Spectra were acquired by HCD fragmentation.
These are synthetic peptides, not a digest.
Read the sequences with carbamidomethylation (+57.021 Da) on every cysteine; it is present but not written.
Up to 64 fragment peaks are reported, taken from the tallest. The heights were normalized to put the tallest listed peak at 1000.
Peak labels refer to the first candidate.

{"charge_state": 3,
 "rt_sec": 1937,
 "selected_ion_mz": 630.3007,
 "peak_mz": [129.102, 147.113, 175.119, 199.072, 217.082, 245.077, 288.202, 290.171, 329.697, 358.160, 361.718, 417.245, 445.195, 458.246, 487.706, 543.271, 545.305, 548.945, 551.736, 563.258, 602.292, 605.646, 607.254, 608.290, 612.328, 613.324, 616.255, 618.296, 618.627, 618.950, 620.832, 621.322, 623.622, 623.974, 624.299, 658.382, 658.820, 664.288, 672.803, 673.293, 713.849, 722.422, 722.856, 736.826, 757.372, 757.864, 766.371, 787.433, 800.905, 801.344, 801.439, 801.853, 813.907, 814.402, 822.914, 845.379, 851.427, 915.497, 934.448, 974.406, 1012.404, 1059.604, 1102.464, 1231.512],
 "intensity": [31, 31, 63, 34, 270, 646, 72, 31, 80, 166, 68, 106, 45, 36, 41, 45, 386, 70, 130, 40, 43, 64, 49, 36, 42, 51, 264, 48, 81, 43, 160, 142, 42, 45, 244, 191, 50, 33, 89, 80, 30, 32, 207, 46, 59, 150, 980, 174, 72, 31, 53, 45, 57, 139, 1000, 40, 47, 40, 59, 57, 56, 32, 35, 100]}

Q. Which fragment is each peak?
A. y1 = 175.119; a2 = 217.082; b2 = 245.077; y2 = 288.202; y5++ = 329.697; b3 = 358.160; y3 = 417.245; b4 = 445.195; y7++ = 458.246; b8++ = 487.706; y4 = 545.305; y13+++ = 548.945; b9++ = 551.736; b10-H2O++ = 607.254; b10++ = 616.255; prec-H2O+++ = 624.299; y5 = 658.382; b11-NH3++ = 664.288; b11++ = 672.803; y11-H2O++ = 713.849; y11++ = 722.856; b12++ = 736.826; y12-H2O++ = 757.372; y12-NH3++ = 757.864; y12++ = 766.371; y6 = 787.433; b13++ = 801.344; b13++ iso1 = 801.853; y13-H2O++ = 813.907; y13-NH3++ = 814.402; y13++ = 822.914; y7 = 915.497; b8 = 974.406; b9 = 1102.464; b10 = 1231.512

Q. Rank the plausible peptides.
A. DELSERDEQELQEIR
Conf.: confident